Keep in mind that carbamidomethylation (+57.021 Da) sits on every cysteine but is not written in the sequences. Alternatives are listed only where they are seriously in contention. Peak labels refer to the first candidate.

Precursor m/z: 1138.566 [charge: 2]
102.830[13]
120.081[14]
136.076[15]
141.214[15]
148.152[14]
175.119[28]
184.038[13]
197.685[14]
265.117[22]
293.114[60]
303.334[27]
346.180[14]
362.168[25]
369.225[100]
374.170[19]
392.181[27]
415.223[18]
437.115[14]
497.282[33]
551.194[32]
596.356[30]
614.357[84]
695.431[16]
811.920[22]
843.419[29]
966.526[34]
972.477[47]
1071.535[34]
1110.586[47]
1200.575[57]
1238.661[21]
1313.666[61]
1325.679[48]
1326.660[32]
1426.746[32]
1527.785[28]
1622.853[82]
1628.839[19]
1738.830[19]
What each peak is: 175.119 y1 | 369.225 y3 | 497.282 y4 | 596.356 y5 | 695.431 y6 | 966.526 y9 | 1110.586 y11 | 1238.661 y12 | 1325.679 y13 | 1622.853 y16 | 811.920 y16^2+ | 293.114 b2 | 392.181 b3 | 374.170 b3-H2O | 265.117 a2 | 362.168 int VFD | 120.081 F immonium | 136.076 Y immonium
Candidates:
- EYVFDPSLSQGSGDVVVQPPR	99%
Monoisotopic mass: 2275.1121 Da; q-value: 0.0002; Measured neutral mass: 2275.117 Da; Order not fixed by the main ion series: E1-Y2, F4-D5, P6-L8, G11-S12, G13-V15

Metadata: The peptides come from proteins digested with trypsin. Fragmentation technique: HCD.